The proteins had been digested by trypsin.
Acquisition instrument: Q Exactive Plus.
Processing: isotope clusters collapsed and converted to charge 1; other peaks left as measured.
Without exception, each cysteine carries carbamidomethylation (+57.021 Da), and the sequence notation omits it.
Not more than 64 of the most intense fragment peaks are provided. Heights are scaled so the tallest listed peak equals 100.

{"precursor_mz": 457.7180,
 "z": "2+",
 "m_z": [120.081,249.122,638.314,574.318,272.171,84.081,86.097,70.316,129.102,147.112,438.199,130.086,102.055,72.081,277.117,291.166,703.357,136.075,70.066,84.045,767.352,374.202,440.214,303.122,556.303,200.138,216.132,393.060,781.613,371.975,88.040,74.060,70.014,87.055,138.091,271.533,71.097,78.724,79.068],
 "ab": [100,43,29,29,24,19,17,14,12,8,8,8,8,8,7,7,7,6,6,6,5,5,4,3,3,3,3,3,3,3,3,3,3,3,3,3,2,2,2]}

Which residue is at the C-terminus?
K, that is, lysine.

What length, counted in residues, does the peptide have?
It contains 8 residues.

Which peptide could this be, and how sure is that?
FESIM(ox)GSK
P(correct): 0.99

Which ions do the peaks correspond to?
120.08: immonium F, 249.12: a2, 638.31: y6, 574.32: y6-CH4SO, 84.08: immonium K-NH3, 86.10: immonium L/I, 129.10: y1-H2O, 147.11: y1, 438.20: y4, 130.09: y1-NH3, 102.06: immonium E, 277.12: b2, 291.17: y3, 703.36: y7-CH4SO, 84.05: immonium E-H2O, 767.35: y7, 374.20: y4-CH4SO, 216.13: y2-H2O